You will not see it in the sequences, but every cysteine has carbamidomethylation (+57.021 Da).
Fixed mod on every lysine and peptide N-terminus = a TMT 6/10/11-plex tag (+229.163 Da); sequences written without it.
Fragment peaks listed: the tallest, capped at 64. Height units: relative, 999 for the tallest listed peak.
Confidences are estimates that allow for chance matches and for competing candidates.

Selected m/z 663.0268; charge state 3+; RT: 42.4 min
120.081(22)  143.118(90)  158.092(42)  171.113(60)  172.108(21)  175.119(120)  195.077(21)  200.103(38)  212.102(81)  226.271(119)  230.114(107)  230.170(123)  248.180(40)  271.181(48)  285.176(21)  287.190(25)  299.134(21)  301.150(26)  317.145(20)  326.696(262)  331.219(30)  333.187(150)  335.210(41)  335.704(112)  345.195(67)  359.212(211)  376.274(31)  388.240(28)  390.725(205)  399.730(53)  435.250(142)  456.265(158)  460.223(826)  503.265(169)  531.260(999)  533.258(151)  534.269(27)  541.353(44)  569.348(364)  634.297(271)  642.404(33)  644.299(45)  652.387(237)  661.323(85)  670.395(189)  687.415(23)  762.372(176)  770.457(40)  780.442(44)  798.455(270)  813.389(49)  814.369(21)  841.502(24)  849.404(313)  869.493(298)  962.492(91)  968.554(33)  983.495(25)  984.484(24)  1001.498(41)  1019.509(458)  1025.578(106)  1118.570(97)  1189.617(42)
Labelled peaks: 175.12 y1, 333.19 y3, 661.32 y6, 762.37 y7, 849.40 y8, 962.49 y9, 1019.51 y10, 1118.57 y11, 1189.62 y12, 359.21 b1, 456.27 b2, 569.35 b3, 670.40 b4, 798.46 b5, 869.49 b6, 968.55 b7, 1025.58 b8, 158.09 y1-NH3, 644.30 y6-NH3, 1001.50 y10-H2O, 652.39 b4-H2O, 780.44 b5-H2O, 331.22 a1, 541.35 a3, 642.40 a4, 770.46 a5, 143.12 int. AV-CO, 171.11 int. AV, 172.11 int. QA-CO, 200.10 int. QA, 212.10 int. TQ-H2O, 230.11 int. TQ, 299.13 int. STQ-H2O, 301.15 int. TQA, 317.15 int. STQ, 230.17 tag ion
Possible identities:
1. EPLTQAVGLSTQAEGTR (confidence 0.99)
Mass error: +0.0 ppm | Explained intensity: 53% | From protein: Nucleoporin NUP188 (NUP188, Q5SRE5) | Residues: 1629-1645 | Organism: Homo sapiens | Precursor neutral mass: 1986.059 Da | Order not fixed by the main ion series: Q12-E14, G15-T16

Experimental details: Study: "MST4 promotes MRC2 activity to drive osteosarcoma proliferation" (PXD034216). Sample from Homo sapiens. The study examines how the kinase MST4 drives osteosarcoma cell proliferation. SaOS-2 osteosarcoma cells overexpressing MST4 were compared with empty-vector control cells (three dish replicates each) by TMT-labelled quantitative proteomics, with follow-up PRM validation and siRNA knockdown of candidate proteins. Sample conditions: strain: SaOS-2; material: osteosarcoma cells; tmt mix: MST4 overexpression and empty vector control, three replicates each. Protein cleavage by trypsin. Fragmentation by HCD; spectra measured on Orbitrap Fusion.